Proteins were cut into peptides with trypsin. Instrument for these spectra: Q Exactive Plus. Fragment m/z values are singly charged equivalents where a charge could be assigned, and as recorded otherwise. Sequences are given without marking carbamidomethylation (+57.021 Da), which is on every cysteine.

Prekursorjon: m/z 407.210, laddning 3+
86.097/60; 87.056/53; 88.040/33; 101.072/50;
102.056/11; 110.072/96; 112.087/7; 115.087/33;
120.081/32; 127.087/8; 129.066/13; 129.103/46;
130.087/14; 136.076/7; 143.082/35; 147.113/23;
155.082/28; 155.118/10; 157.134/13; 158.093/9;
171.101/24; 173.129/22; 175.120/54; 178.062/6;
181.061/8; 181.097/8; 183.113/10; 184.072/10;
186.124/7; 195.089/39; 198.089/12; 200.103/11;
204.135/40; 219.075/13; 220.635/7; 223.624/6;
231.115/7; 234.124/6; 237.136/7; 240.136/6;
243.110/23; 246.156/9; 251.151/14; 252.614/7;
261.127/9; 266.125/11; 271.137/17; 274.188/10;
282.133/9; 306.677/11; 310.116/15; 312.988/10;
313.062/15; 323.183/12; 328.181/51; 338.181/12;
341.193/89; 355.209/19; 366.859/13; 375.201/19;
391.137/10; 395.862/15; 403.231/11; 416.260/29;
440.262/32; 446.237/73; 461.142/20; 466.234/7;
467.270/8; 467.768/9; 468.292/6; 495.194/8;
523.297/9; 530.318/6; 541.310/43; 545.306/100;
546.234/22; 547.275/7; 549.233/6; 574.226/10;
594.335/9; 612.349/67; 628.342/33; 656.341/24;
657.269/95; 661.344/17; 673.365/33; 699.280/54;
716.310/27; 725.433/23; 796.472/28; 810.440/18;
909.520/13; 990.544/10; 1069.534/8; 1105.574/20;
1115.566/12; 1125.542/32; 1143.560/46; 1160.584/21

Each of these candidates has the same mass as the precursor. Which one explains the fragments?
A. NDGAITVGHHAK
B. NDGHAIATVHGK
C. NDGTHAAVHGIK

Answer: B (NDGHAIATVHGK). The number of matched b and y ions is 6 for A, 15 for B and 4 for C.

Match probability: 99%
Peaks accounted for: 110.072 [Imm-H]; 341.193 [y3]; 612.349 [y6]; 86.097 [Imm-L/I]; 87.056 [a1]; 129.103 [y1-H2O]; 541.310 [y5]; 204.135 [y2]; 88.040 [Imm-D]; 440.262 [y4]; 796.472 [y8]; 171.101 [y3++]; 725.433 [y7]; 147.113 [y1]; 1105.574 [y11]; 310.116 [internal DGH]; 130.087 [y1-NH3]; 323.183 [y3-H2O]; 338.181 [internal TVH]; 266.125 [internal GHA]; 306.677 [y6++]; 990.544 [y10]; 467.768 [y9++ M+1]; 523.297 [y5-H2O]; 594.335 [y6-H2O]; 495.194 [b5]; 467.270 [y9++]; 186.124 [y2-H2O]; 220.635 [y4++]